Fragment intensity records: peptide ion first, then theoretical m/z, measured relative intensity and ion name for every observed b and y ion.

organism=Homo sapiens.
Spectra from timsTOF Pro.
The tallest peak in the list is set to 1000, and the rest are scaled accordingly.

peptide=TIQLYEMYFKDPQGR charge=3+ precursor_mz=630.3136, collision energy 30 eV
- 837.901 | 1000 y13(2+)
- 572.279 | 987 y5
- 773.872 | 774 y12(2+)
- 700.374 | 768 y6
- 505.756 | 697 y8(2+)
- 717.330 | 645 y11(2+)
- 847.442 | 645 y7
- 635.798 | 522 y10(2+)
- 829.400 | 522 b13(2+)
- 571.277 | 484 y9(2+)
- 343.198 | 426 b3
- 1010.505 | 413 y8
- 232.140 | 374 y2
- 457.252 | 368 y4
- 1141.546 | 316 y9
- 1433.652 | 200 y11

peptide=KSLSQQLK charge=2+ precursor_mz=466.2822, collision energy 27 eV
- 603.346 | 1000 y5
- 716.430 | 489 y6
- 216.134 | 272 b2
- 544.309 | 203 b5
- 516.314 | 170 y4
- 416.250 | 151 b4
- 329.218 | 123 b3

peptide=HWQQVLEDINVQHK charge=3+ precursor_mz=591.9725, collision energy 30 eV
- 284.172 | 1000 y2
- 452.204 | 698 b3
- 548.293 | 682 y9(2+)
- 580.263 | 656 b4
- 290.635 | 516 b4(2+)
- 853.453 | 500 y7
- 324.146 | 464 b2
- 792.415 | 458 b6
- 625.342 | 432 y5
- 412.230 | 422 y3
- 1036.485 | 411 b8
- 491.751 | 396 y8(2+)
- 511.299 | 375 y4
- 679.331 | 370 b5
- 982.495 | 333 y8
- 921.458 | 266 b7
- 1095.579 | 250 y9

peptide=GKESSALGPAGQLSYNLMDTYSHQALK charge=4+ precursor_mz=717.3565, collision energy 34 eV
- 730.373 | 1000 b8
- 560.267 | 962 b6
- 683.383 | 697 y6
- 892.438 | 697 y15(2+)
- 489.230 | 687 b5
- 531.764 | 632 y9(2+)
- 260.197 | 616 y2
- 653.827 | 465 y11(2+)
- 792.380 | 465 y13(2+)
- 331.234 | 459 y3
- 542.275 | 459 b12(2+)
- 596.352 | 449 y5
- 1020.496 | 449 y18(2+)
- 478.246 | 438 b11(2+)
- 710.848 | 422 y12(2+)
- 780.886 | 416 b16(2+)
- 835.896 | 395 y14(2+)
- 449.735 | 384 b10(2+)
- 846.447 | 378 y7
- 673.352 | 373 b7
- 984.978 | 362 y17(2+)
- 342.195 | 346 y6(2+)
- 1069.023 | 335 y19(2+)
- 1193.562 | 313 y10
- 598.817 | 303 b13(2+)
- 898.463 | 303 b10
- 459.293 | 286 y4
- 402.198 | 281 b4
- 837.428 | 270 b17(2+)
- 1306.646 | 270 y11
- 947.495 | 260 y8
- 955.484 | 238 b11
- 1062.521 | 222 y9
- 1083.543 | 146 b12
- 1420.689 | 146 y12